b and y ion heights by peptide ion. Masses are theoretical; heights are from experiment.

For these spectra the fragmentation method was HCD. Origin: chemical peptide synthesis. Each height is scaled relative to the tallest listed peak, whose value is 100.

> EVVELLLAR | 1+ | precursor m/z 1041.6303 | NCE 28
  912.588,38 (y_8)
  867.519,18 (b_8)
  796.482,38 (b_7)
  714.451,5 (y_6)
  683.397,94 (b_6)
  585.408,100 (y_5)
  570.313,75 (b_5)
  472.324,11 (y_4)
  457.229,32 (b_4)
  359.240,9 (y_3)
  328.187,9 (b_3)
  246.156,9 (y_2)
  229.118,7 (b_2)
  175.119,67 (y_1)

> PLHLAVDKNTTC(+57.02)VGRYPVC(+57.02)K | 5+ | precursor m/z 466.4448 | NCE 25
  727.848,21 (y_12(2+))
  670.826,29 (y_11(2+))
  666.328,8 (y_5)
  661.005,8 (y_17(3+))
  623.310,56 (y_16(3+))
  620.302,21 (y_10(2+))
  609.317,13 (b_16(3+))
  599.631,94 (y_15(3+))
  569.778,100 (y_9(2+))
  566.608,39 (y_14(3+))
  545.306,6 (b_10(2+))
  532.324,21 (b_5)
  528.266,14 (y_13(3+))
  489.763,33 (y_8(2+))
  461.287,25 (b_4)
  440.229,33 (y_7(2+))
  437.761,7 (b_8(2+))
  397.556,11 (b_11(3+))
  363.873,12 (b_10(3+))
  348.203,63 (b_3)
  330.191,5 (b_9(3+))
  307.143,14 (y_2)
  292.176,5 (b_8(3+))
  266.666,39 (b_5(2+))
  231.147,15 (b_4(2+))
  211.144,12 (b_2)
  174.605,4 (b_3(2+))
  147.113,17 (y_1)
  136.075,14 (Imm-Y)

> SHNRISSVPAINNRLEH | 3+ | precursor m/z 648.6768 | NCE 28
  1162.633,1 (y_10)
  1063.564,41 (y_9)
  1049.549,9 (b_10)
  966.512,11 (y_8)
  895.474,61 (y_7)
  894.977,58 (b_16(2+))
  881.459,62 (b_8)
  860.466,6 (y_15(2+))
  830.456,6 (b_15(2+))
  782.390,39 (y_6)
  773.914,5 (b_14(2+))
  725.394,1 (y_13(2+))
  695.358,2 (b_6)
  668.347,7 (y_5)
  638.841,2 (b_12(2+))
  608.326,2 (b_5)
  581.820,6 (y_10(2+))
  554.305,2 (y_4)
  532.286,100 (y_9(2+))
  525.278,21 (b_10(2+))
  495.242,1 (b_4)
  489.759,12 (b_9(2+))
  483.759,3 (y_8(2+))
  448.241,8 (y_7(2+))
  441.233,30 (b_8(2+))
  398.203,2 (y_3)
  391.699,33 (y_6(2+))
  348.183,5 (b_6(2+))
  304.667,1 (b_5(2+))
  285.119,4 (y_2)
  248.125,1 (b_4(2+))
  225.098,6 (b_2)
  156.077,50 (y_1)

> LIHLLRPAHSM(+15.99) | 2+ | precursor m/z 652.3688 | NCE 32
  1077.562,16 (y_9)
  940.503,54 (y_8)
  914.593,13 (b_8)
  827.419,45 (y_7)
  746.504,17 (b_6)
  714.335,20 (y_6)
  595.827,16 (y_10(2+))
  558.234,13 (y_5)
  539.285,100 (y_9(2+))
  477.318,13 (b_4)
  364.234,54 (b_3)
  253.085,24 (y_2)
  166.053,14 (y_1)

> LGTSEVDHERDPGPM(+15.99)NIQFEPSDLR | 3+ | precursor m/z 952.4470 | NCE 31
  1616.774,3 (y_14)
  1393.634,4 (b_13)
  1365.647,2 (y_11)
  1284.569,6 (b_23(2+))
  1249.074,3 (y_21(2+))
  1239.560,21 (b_11)
  1218.611,8 (y_10)
  1184.553,5 (y_20(2+))
  1135.019,16 (y_19(2+))
  1135.013,16 (b_20(2+))
  1124.533,4 (b_10)
  1104.568,8 (y_9)
  1077.505,10 (y_18(2+))
  1070.492,2 (b_19(2+))
  1008.976,6 (y_17(2+))
  996.958,6 (b_18(2+))
  991.484,28 (y_8)
  968.432,7 (b_9)
  944.455,8 (y_16(2+))
  932.928,9 (b_17(2+))
  876.386,12 (b_16(2+))
  863.426,22 (y_7)
  839.389,5 (b_8)
  819.365,5 (b_15(2+))
  808.891,17 (y_14(2+))
  745.847,3 (b_14(2+))
  731.853,6 (y_12(2+))
  716.357,10 (y_6)
  702.330,5 (b_7)
  697.321,6 (b_13(2+))
  620.284,8 (b_11(2+))
  587.315,32 (y_5)
  587.304,32 (b_6)
  488.235,4 (b_5)
  288.203,100 (y_2)
  175.119,13 (y_1)
  171.113,5 (b_2)

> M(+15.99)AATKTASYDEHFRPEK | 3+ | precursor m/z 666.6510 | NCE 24
  1185.509,14 (b_11)
  1057.506,20 (y_8)
  1056.467,31 (b_10)
  942.479,8 (y_7)
  925.955,25 (y_16(2+))
  890.437,85 (y_15(2+))
  854.918,100 (y_14(2+))
  813.372,15 (b_14(2+))
  804.394,39 (y_13(2+))
  740.347,61 (y_12(2+))
  689.823,17 (y_11(2+))
  676.378,41 (y_5)
  661.788,29 (b_12(2+))
  654.304,16 (y_10(2+))
  529.309,15 (y_4)
  519.260,8 (b_5)
  471.743,65 (y_7(2+))
  407.222,40 (y_6(2+))
  391.165,12 (b_4)
  373.208,12 (y_3)
  290.117,29 (b_3)
  219.080,52 (b_2)
  147.113,16 (y_1)

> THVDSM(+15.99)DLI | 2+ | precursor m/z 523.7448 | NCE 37
  802.304,94 (b_7)
  687.277,9 (b_6)
  540.241,43 (b_5)
  453.209,29 (b_4)
  344.142,7 (b_6(2+))
  338.182,72 (b_3)
  245.186,9 (y_2)
  239.114,100 (b_2)
  132.102,57 (y_1)

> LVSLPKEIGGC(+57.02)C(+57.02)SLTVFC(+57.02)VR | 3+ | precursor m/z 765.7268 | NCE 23
  1154.624,3 (b_11)
  1141.549,8 (y_9)
  1091.545,3 (y_19(2+))
  1042.010,63 (y_18(2+))
  998.494,8 (y_17(2+))
  981.519,19 (y_8)
  941.952,45 (y_16(2+))
  894.487,19 (y_7)
  880.550,6 (b_8)
  857.947,3 (b_16(2+))
  808.413,17 (b_15(2+))
  781.403,100 (y_6)
  757.889,23 (b_14(2+))
  701.347,13 (b_13(2+))
  680.355,40 (y_5)
  657.831,9 (b_12(2+))
  581.286,69 (y_4)
  577.816,7 (b_11(2+))
  571.278,10 (y_9(2+))
  447.747,3 (y_7(2+))
  434.218,17 (y_3)
  413.276,9 (b_4)
  300.192,12 (b_3)
  274.187,3 (y_2)
  213.160,32 (b_2)
  175.119,10 (y_1)

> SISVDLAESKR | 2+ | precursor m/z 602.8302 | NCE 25
  1030.542,1 (b_10)
  1004.537,63 (y_9)
  917.505,11 (y_8)
  818.437,40 (y_7)
  703.410,18 (y_6)
  686.372,1 (b_7)
  590.326,26 (y_5)
  559.314,5 (y_10(2+))
  519.289,12 (y_4)
  502.772,100 (y_9(2+))
  502.251,19 (b_5)
  459.256,13 (y_8(2+))
  409.722,5 (y_7(2+))
  390.246,11 (y_3)
  387.224,2 (b_4)
  352.208,3 (y_6(2+))
  303.214,2 (y_2)
  288.155,15 (b_3)
  201.123,39 (b_2)
  175.119,7 (y_1)

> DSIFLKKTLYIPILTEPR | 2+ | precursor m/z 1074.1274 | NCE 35
  1571.952,7 (y_13)
  1443.857,30 (y_12)
  1322.772,7 (b_11)
  1315.762,52 (y_11)
  1214.714,26 (y_10)
  1209.688,3 (b_10)
  1101.630,43 (y_9)
  1046.625,5 (b_9)
  1016.614,3 (y_17(2+))
  938.567,24 (y_8)
  933.540,11 (b_8)
  916.556,8 (y_15(2+))
  843.022,4 (y_14(2+))
  832.493,14 (b_7)
  825.483,75 (y_7)
  786.480,11 (y_13(2+))
  728.430,2 (y_6)
  722.432,4 (y_12(2+))
  704.398,2 (b_6)
  615.346,8 (y_5)
  576.303,15 (b_5)
  502.262,7 (y_4)
  463.219,79 (b_4)
  401.214,4 (y_3)
  316.150,100 (b_3)
  272.172,83 (y_2)
  203.066,9 (b_2)
  175.119,11 (y_1)

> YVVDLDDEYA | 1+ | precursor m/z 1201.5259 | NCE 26
  1112.478,22 (b_9)
  949.415,80 (b_8)
  820.372,55 (b_7)
  705.345,39 (b_6)
  590.318,39 (b_5)
  477.234,79 (b_4)
  362.207,28 (b_3)
  263.139,100 (b_2)
  253.118,12 (y_2)

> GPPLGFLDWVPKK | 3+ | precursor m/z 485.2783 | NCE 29
  1202.693,3 (y_10)
  1089.609,15 (y_9)
  1032.588,2 (y_8)
  983.499,1 (b_9)
  885.519,7 (y_7)
  797.419,2 (b_8)
  772.435,11 (y_6)
  682.392,1 (b_7)
  657.408,8 (y_5)
  650.377,100 (y_11(2+))
  601.850,8 (y_10(2+))
  569.308,6 (b_6)
  545.308,10 (y_9(2+))
  516.797,2 (y_8(2+))
  471.329,8 (y_4)
  443.263,2 (y_7(2+))
  422.240,2 (b_5)
  386.721,2 (y_6(2+))
  372.261,42 (y_3)
  365.218,3 (b_4)
  329.208,2 (y_5(2+))
  275.208,2 (y_2)
  252.134,7 (b_3)
  236.168,1 (y_4(2+))
  186.634,1 (y_3(2+))
  155.081,34 (b_2)
  147.113,4 (y_1)

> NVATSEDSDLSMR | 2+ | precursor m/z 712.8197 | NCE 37
  1211.521,88 (y_11)
  1140.484,64 (y_10)
  1039.436,64 (y_9)
  952.404,25 (y_8)
  823.361,40 (y_7)
  708.334,69 (y_6)
  621.302,6 (y_5)
  506.276,73 (y_4)
  393.191,22 (y_3)
  306.159,10 (y_2)
  285.156,31 (b_3)
  214.119,100 (b_2)
  175.119,35 (y_1)